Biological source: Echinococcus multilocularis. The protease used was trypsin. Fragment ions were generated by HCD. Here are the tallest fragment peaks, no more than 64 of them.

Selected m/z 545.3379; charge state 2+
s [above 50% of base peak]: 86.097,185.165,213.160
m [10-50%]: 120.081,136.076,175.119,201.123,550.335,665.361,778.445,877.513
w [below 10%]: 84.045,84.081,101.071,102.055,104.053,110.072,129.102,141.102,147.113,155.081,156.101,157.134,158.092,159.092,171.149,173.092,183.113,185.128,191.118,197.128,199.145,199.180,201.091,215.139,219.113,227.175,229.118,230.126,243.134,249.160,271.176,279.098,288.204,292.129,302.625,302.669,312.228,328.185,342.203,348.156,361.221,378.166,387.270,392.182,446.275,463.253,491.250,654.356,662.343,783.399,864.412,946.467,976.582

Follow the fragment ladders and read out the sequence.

The precursor, m/z 545.3379 with charge state 2+, has neutral mass 1088.661 Da.

The y series is read from the C-terminus and starts from water plus a proton (19.018):
y1 175.119: +156.101 = R
y2 288.204: +113.085 = L/I
y3 387.270: +99.066 = V
y4 550.335: +163.065 = Y
y5 665.361: +115.026 = D
y6 778.445: +113.084 = L/I
y7 877.513: +99.068 = V
y8 976.582: +99.069 = V
The gap from the last y ion to the whole peptide (MH+) is 113.09, which corresponds to L/I

b series from the N-terminal end, starting value H+ (1.007):
b2 213.160: +212.153 = a gap that could be L/I + V
b3 312.228: +99.068 = V

Match: LVVLDYVIR, calculated mass 1088.659 Da. The steps do not tell L from I, so the letters chosen there are not shown by the ladders.

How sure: almost certain, 99%
Assignments: 175.12 -> y(1), 288.20 -> y(2), 387.27 -> y(3), 550.34 -> y(4), 665.36 -> y(5), 778.45 -> y(6), 877.51 -> y(7), 976.58 -> y(8), 213.16 -> b(2), 312.23 -> b(3), 158.09 -> y(1)-NH3, 271.18 -> y(2)-NH3, 185.17 -> a(2), 171.15 -> internal VV-CO, 199.15 -> internal VV, 201.12 -> internal LD-CO, 229.12 -> internal LD, 279.10 -> internal DY, 328.19 -> internal VLD, 378.17 -> internal DYV, 392.18 -> internal LDY, 491.25 -> internal VLDY, 86.10 -> immonium L/I, 136.08 -> immonium Y